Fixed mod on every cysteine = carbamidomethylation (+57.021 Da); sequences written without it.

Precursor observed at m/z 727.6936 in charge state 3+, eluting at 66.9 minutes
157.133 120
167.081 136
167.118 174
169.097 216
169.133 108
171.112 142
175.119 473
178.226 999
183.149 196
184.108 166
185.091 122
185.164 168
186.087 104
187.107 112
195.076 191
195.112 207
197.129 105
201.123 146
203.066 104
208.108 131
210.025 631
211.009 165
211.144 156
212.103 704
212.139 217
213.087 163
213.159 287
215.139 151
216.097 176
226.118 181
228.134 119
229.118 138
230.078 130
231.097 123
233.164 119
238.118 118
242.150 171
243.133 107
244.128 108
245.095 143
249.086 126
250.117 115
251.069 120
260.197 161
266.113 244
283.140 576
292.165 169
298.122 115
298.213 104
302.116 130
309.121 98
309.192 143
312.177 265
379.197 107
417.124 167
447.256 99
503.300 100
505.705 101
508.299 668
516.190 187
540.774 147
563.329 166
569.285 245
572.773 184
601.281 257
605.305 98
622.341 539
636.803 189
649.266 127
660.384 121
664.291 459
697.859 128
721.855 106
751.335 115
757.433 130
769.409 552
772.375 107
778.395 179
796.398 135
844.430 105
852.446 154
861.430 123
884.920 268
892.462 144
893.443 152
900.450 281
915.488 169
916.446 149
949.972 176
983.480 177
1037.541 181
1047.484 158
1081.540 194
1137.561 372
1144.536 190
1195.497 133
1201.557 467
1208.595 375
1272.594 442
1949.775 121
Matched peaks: y1 175.119; a2 184.108; b2-17 195.076; b2 212.103; internal AGP 226.118; internal GIA 242.150; b3-17 266.113; b3 283.140; internal GPM[Oxidation] 302.116; y2 312.177; b4-17 379.197; y4 508.299; y9-64^2+ 540.774; y10-64^2+ 569.285; y9^2+ 572.773; y10^2+ 601.281; y5 622.341; y11^2+ 636.803; y13^2+ 721.855; y6 769.409; y14^2+ 772.375; b8 796.398; y16-17^2+ 884.920; y7 900.450; y17^2+ 949.972; b11 1037.541; y8 1047.484; y10-64 1137.561; y9 1144.536; y10 1201.557; y11-64 1208.595; y11 1272.594
Candidates, best first:
  NPAIQNTGIAGPM[Oxidation]MFNPVHR	likely
  NPAIQNTGIAGPMM[Oxidation]FNPVHR	long shot
Too few site-determining ions to place the modification firmly.
Protein match: Uncharacterized protein (A0A8W8KB27) | Position in protein: 181-200 | Precursor neutral mass: 2180.059 Da

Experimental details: The material is from Magallana hongkongensis. Conditions of this sample: material: larval shell; time: larva. The peptides result from digestion with trypsin. The measurements used Orbitrap Fusion Lumos as the mass spectrometer and HCD for fragmentation.